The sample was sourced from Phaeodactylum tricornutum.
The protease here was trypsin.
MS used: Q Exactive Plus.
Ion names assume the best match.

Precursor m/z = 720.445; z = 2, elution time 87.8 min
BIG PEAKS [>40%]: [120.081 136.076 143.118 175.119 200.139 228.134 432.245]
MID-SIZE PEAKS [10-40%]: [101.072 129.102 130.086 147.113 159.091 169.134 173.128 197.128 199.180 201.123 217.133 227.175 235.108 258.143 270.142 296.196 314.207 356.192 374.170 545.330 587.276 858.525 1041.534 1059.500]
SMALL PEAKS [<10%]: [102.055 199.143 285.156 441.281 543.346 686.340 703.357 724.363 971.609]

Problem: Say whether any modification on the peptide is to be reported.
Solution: None to report.

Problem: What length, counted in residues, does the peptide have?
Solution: 14 amino acid residues.

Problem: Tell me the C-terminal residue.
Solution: Lysine, written K.

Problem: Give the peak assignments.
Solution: 147.113 is y1 +K | 432.245 is y4 +PTS | 545.330 is y5 +L | 858.525 is y8 +SLI | 971.609 is y9 +I | 228.134 is b2 +NL | 356.192 is b4 +AG | 129.102 is y1-H2O | 130.086 is y1-NH3 | 200.139 is a2 | 296.196 is int. LIS-H2O | 314.207 is int. LIS

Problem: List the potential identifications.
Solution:
1. NLAGLISLILPTSK: confident